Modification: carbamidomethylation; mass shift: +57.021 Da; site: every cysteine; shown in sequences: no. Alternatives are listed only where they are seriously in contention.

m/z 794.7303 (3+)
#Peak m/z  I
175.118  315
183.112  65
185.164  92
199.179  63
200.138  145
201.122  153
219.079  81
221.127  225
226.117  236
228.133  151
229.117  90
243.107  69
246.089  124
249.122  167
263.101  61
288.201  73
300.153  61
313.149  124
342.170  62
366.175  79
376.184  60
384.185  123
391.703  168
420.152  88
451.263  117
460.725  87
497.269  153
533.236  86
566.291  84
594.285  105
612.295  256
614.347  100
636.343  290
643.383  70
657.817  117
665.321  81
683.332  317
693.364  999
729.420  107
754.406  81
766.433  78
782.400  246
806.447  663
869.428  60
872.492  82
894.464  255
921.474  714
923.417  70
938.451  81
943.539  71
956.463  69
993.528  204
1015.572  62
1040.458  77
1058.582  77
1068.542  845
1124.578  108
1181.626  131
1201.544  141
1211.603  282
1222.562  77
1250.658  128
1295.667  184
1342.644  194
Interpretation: PQSALDAVSSMNLFDLGGQYLR, probability 99%
PTMs: none
Monoisotopic mass: 2381.1685 Da
Precursor mass error: +0.2 ppm
Cleavages seen: 19 of 21
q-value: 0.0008
Protein match: Poly-U binding splicing factor b (PUF60, A0A671XYB3)
Position in protein: 271-292
Organism: Sparus aurata
Order taken from the database: P1-Q2, G18-Q19
Explained peaks:
175.118,y1
200.138,int NL-CO
201.122,int LD-CO
219.079,int SM
226.117,b2
228.133,int NL
229.117,int LD
243.107,int GGQ
246.089,int MN
263.101,int FD
288.201,y2
300.153,int ALD
313.149,b3
366.175,b4-H2O
376.184,int LFD
384.185,b4
420.152,int SSMN
451.263,y3
497.269,b5
594.285,b6-H2O
612.295,b6
636.343,y5
665.321,b7-H2O
683.332,b7
693.364,y6
754.406,a8
782.400,b8
806.447,y7
869.428,b9
921.474,y8
938.451,b10-H2O
956.463,b10
1068.542,y9
1181.626,y10
1201.544,b12
1295.667,y11

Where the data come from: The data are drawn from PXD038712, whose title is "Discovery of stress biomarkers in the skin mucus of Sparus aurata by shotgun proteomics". The sample derives from Sparus aurata. Sample details: material: skin mucus; treatment: hypoxia. Protease: trypsin. MS used: Q Exactive.